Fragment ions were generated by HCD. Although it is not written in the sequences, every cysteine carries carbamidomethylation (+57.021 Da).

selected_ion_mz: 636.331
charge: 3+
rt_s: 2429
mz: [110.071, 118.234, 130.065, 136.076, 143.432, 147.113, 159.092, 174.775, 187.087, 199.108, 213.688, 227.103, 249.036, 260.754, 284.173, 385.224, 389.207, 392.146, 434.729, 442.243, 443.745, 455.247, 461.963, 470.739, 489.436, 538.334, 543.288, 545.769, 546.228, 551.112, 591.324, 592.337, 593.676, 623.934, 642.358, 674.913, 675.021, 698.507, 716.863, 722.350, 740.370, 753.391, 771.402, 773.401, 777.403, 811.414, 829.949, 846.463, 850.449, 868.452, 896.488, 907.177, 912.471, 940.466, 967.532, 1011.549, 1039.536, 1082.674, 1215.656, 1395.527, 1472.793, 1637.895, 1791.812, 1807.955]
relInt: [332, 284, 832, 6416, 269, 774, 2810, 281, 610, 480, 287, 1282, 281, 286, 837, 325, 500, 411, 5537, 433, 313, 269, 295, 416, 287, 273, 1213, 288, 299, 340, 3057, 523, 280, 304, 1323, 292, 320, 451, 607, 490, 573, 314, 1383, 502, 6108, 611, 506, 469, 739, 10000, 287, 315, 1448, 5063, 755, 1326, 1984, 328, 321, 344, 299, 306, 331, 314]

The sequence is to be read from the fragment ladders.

Given a precursor m/z of 636.331 and a charge of 3+, the neutral mass equals 1905.971 Da.

Reading from the C-terminal end, the y series starts at water plus a proton (19.018):
y1 147.113: +128.095 = K
y2 284.173: +137.060 = H
y3 385.224: +101.051 = T
y4 442.243: +57.019 = G
y5 543.288: +101.045 = T
y6 642.358: +99.070 = V
y7 771.402: +129.044 = E
y8 868.452: +97.050 = P
y9 967.532: +99.080 = V
The gap from the last y ion to the whole peptide (MH+) is 939.45, which corresponds to residues not identified by this step

b ions in order from the N-terminus, measured from a proton (1.007):
b ion 591.324: +590.317 = residues not identified by this step
b ion 777.403: +186.079 = W
b ion 940.466: +163.063 = Y
b ion 1039.536: +99.070 = V

Together the steps give {590.317}WYVPEVTGTHK, with each open stretch written as its mass.

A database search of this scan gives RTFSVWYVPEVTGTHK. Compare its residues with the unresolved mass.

- RTFSV: calculated 590.318, observed 590.317
Peptide mass: 1905.974 Da (calculated).

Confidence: 0.99
Fragment matches: 110.071 -> immonium H; 136.076 -> immonium Y; 147.113 -> y1; 159.092 -> immonium W; 199.108 -> int PE-28; 227.103 -> int PE; 284.173 -> y2; 385.224 -> y3; 389.207 -> b6(2+); 434.729 -> y8(2+); 442.243 -> y4; 470.739 -> b7(2+); 543.288 -> y5; 591.324 -> b5; 642.358 -> y6; 753.391 -> y7-18; 771.402 -> y7; 777.403 -> b6; 850.449 -> y8-18; 868.452 -> y8; 912.471 -> a7; 940.466 -> b7; 967.532 -> y9; 1011.549 -> a8; 1039.536 -> b8